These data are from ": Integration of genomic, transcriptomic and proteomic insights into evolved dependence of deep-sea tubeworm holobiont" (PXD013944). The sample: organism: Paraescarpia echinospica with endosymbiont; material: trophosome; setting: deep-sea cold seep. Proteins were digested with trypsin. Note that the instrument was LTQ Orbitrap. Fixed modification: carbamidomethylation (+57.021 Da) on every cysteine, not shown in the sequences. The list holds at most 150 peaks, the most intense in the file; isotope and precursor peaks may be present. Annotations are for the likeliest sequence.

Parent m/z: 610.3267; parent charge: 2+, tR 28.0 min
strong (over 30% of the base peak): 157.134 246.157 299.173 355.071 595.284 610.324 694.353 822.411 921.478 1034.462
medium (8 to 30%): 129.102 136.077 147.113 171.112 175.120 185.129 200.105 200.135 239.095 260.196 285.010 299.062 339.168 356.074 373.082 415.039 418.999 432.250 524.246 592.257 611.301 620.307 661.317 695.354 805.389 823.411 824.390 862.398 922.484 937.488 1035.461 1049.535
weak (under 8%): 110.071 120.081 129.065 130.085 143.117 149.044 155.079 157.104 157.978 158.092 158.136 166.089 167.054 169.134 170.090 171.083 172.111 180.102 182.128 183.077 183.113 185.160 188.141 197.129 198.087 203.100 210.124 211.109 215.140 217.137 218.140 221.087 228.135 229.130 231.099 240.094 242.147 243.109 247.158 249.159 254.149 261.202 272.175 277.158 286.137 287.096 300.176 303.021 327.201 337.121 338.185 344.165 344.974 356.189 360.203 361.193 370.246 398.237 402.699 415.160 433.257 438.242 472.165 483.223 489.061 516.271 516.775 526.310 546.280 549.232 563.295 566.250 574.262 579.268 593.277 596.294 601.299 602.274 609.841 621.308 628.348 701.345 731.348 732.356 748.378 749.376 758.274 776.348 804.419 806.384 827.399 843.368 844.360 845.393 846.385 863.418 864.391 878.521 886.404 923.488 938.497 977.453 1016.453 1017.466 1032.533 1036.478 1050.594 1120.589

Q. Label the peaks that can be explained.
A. 610.324 is prec(2+) | 822.411 is y7 | 921.478 is y8 | 246.157 is y2 | 595.284 is y5 | 299.173 is b3 | 694.353 is y6 | 823.411 is y7+i | 922.484 is y8+i | 805.389 is y7-17 | 171.112 is b2 | 1049.535 is y9 | 136.077 is imm. Y | 175.120 is y1 | 524.246 is y4 | 339.168 is y6-17(2+) | 695.354 is y6+i | 143.117 is a2 | 398.237 is b4 | 1120.589 is y10 | 516.271 is y9-18(2+) | 327.201 is internal VQV | 923.488 is y8+2i | 158.092 is y1-17 | 300.176 is b3+i | 247.158 is y2+i | 370.246 is a4 | 229.130 is y2-17 | 402.699 is y7-18(2+) | 516.775 is y9-18(2+)+i

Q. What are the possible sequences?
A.
  VAQVQVAYDAR (very strong, 99%)

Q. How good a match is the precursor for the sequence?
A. Error in ppm: +2.6 (calculated m/z 610.3251).

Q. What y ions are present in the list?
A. y1, y2, y4, y5, y6, y7, y8, y9 and y10.

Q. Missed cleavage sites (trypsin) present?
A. None present.

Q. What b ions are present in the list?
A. b2, b3 and b4.